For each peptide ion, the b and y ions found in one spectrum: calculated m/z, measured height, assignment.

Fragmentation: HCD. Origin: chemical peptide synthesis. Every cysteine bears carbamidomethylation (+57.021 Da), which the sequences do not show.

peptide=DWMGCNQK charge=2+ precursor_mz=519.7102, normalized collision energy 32
147.113 / 5 [y1], 275.126 / 5 [y4^2+], 275.171 / 6 [y2], 302.114 / 58 [b2],
369.157 / 2 [y6^2+], 389.214 / 8 [y3], 549.245 / 8 [y4], 606.266 / 76 [y5],
737.307 / 100 [y6]

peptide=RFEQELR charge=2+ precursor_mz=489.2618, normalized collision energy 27
175.119 / 59 [y1], 288.203 / 58 [y2], 304.177 / 4 [b2], 433.219 / 17 [b3],
545.304 / 21 [y4], 561.278 / 11 [b4], 674.347 / 10 [y5], 690.321 / 100 [b5],
803.405 / 58 [b6], 821.415 / 43 [y6]

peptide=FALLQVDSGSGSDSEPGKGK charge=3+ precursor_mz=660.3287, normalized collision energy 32
147.113 / 8 [y1], 204.134 / 17 [y2], 219.113 / 98 [b2], 243.655 / 5 [y5^2+],
308.177 / 3 [y6^2+], 332.197 / 54 [b3], 351.693 / 2 [y7^2+], 389.251 / 7 [y4],
409.206 / 2 [y8^2+], 445.281 / 7 [b4], 452.722 / 4 [y9^2+], 481.233 / 4 [y10^2+],
486.303 / 100 [y5], 524.749 / 5 [y11^2+], 553.260 / 11 [y12^2+], 573.340 / 6 [b5],
596.776 / 18 [y13^2+], 615.346 / 6 [y6], 654.289 / 23 [y14^2+], 672.408 / 3 [b6],
702.378 / 23 [y7], 703.823 / 34 [y15^2+], 767.853 / 28 [y16^2+], 787.435 / 3 [b7],
817.405 / 12 [y8], 824.395 / 33 [y17^2+], 880.937 / 19 [y18^2+], 904.437 / 9 [y9],
916.455 / 7 [y19^2+], 961.458 / 18 [y10], 1048.491 / 11 [y11], 1075.542 / 2 [b11],
1105.512 / 11 [y12], 1192.544 / 17 [y13], 1307.571 / 19 [y14], 1406.639 / 12 [y15]

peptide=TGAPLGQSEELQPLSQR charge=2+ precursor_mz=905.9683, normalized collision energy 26
159.076 / 2 [b2], 175.119 / 3 [y1], 230.114 / 3 [b3], 303.178 / 4 [y2],
327.166 / 3 [b4], 390.210 / 9 [y3], 440.250 / 7 [b5], 497.272 / 4 [b6],
503.294 / 1 [y4], 600.346 / 59 [y5], 625.330 / 7 [b7], 712.362 / 2 [b8],
728.405 / 14 [y6], 791.415 / 100 [y14^2+], 826.934 / 13 [y15^2+], 841.489 / 6 [y7],
855.444 / 1 [y16^2+], 970.532 / 7 [y8], 1083.532 / 5 [b11], 1099.574 / 6 [y9],
1186.606 / 15 [y10], 1211.590 / 12 [b12], 1314.665 / 4 [y11], 1371.686 / 11 [y12],
1421.727 / 2 [b14], 1484.770 / 2 [y13], 1581.823 / 2 [y14]

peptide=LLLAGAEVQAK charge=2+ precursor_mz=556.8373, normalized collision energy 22
147.113 / 2 [y1], 218.150 / 4 [y2], 227.175 / 92 [b2], 340.259 / 40 [b3],
346.208 / 4 [y3], 387.211 / 1 [y8^2+], 411.297 / 24 [b4], 443.753 / 53 [y9^2+],
445.277 / 5 [y4], 468.318 / 5 [b5], 500.295 / 9 [y10^2+], 539.355 / 4 [b6],
574.320 / 11 [y5], 645.357 / 11 [y6], 668.398 / 2 [b7], 702.378 / 83 [y7],
767.466 / 2 [b8], 773.415 / 80 [y8], 886.499 / 100 [y9], 895.525 / 2 [b9],
966.562 / 2 [b10], 999.583 / 5 [y10]

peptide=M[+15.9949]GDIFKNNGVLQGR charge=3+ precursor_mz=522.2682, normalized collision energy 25
175.119 / 5 [y1], 205.064 / 12 [b2], 232.140 / 7 [y2], 237.145 / 10 [y4^2+],
286.679 / 2 [y5^2+], 320.091 / 14 [b3], 360.199 / 23 [y3], 433.175 / 8 [b4],
468.716 / 3 [b8^2+], 473.283 / 100 [y4], 493.281 / 8 [y9^2+], 497.227 / 18 [b9^2+],
546.761 / 5 [b10^2+], 566.815 / 26 [y10^2+], 572.352 / 12 [y5], 580.244 / 6 [b5],
623.357 / 22 [y11^2+], 629.373 / 14 [y6], 680.870 / 16 [y12^2+], 708.339 / 2 [b6],
709.381 / 25 [y13^2+], 743.416 / 6 [y7], 822.381 / 1 [b7], 857.459 / 5 [y8],
993.446 / 10 [b9], 1092.514 / 2 [b10]

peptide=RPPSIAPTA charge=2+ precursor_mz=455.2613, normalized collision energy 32
191.103 / 7 [y2], 254.161 / 2 [b2], 288.155 / 26 [y3], 311.687 / 5 [b6^2+],
359.193 / 2 [y4], 360.214 / 3 [b7^2+], 438.246 / 6 [b4], 551.330 / 22 [b5],
622.367 / 100 [b6], 820.468 / 4 [b8]